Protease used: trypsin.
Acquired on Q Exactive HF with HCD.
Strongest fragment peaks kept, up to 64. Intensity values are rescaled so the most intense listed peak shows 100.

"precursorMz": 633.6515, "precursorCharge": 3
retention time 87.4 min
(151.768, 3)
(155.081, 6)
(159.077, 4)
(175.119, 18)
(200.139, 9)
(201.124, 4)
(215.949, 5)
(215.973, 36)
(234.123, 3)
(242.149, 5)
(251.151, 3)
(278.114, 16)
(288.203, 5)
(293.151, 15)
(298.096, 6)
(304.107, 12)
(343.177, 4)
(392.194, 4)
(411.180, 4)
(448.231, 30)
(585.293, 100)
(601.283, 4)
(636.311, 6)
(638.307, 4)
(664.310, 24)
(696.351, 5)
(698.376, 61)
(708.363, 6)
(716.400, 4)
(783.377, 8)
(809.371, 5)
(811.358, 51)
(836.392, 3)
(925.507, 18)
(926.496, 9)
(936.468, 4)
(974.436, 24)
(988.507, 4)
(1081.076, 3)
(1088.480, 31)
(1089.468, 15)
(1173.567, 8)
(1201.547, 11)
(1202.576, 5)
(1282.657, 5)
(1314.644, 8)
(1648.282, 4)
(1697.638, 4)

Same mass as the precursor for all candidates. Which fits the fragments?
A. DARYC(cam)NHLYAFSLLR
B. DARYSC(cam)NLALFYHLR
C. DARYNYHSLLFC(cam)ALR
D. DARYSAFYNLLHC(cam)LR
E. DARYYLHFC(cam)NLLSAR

The answer is DARYSAFYNLLHC(cam)LR, option D. Per candidate, the matched b and y ions number 3 for A, 3 for B, 3 for C, 15 for D and 2 for E.

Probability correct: 0.99
Assignments: 175.119 is y1+ +R, 288.203 is y2+ +L, 448.231 is y3+ +C(cam), 585.293 is y4+ +H, 293.151 is y4++, 698.376 is y5+ +L, 925.507 is y7+ +NL, 343.177 is b3+ +DAR, 664.310 is b6+ +YSA, 811.358 is b7+ +F, 974.436 is b8+ +Y, 1088.480 is b9+ +N, 1201.547 is b10+ +L, 601.283 is b10++, 1314.644 is b11+ +L, 159.077 is a2+, 636.311 is a6+, 783.377 is a7+, 1173.567 is a10+, 251.151 is internal LH, 278.114 is internal YN, 298.096 is internal HC(cam), 411.180 is internal LHC(cam)